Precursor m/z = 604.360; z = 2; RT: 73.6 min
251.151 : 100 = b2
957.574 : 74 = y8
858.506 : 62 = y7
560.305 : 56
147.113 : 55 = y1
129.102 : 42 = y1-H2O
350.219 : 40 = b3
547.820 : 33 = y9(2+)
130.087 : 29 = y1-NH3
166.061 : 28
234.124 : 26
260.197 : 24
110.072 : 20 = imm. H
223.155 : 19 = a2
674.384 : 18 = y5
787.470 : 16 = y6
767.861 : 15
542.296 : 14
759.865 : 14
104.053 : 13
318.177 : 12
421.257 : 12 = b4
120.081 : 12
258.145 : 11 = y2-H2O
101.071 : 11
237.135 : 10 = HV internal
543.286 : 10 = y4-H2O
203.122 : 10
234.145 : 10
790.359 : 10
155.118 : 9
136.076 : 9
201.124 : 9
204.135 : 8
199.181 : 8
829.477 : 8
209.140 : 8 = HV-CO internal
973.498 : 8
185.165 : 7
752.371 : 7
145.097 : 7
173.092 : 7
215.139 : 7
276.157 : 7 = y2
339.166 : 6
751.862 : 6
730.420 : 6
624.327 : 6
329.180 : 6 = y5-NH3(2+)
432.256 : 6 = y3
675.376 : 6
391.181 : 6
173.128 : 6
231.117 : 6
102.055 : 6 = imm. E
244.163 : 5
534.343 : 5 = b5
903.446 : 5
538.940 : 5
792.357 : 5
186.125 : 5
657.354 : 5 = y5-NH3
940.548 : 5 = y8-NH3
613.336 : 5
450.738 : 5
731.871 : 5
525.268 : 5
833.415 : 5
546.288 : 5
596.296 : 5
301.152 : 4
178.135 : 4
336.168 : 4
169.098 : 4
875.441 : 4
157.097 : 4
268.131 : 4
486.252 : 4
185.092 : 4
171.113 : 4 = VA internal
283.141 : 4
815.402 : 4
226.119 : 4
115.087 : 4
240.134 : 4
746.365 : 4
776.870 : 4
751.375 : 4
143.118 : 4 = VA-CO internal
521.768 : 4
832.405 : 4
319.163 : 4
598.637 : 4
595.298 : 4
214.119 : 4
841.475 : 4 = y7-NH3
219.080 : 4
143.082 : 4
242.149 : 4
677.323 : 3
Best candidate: LHVAILEREK
Assignment confidence: confident, 99%
PTMs: none
Monoisotopic mass: 1206.7085 Da
Protein: Plectin (PLEC, Q15149)
Protein positions: 510-519
Observed mass: 1206.705 Da
Stretches of unproven order: L6-E7

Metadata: The sample originates from Homo sapiens. Experimental condition: method: Q Exactive, LC-MS/MS. Proteolysis: trypsin. MS/MS fragmentation: HCD.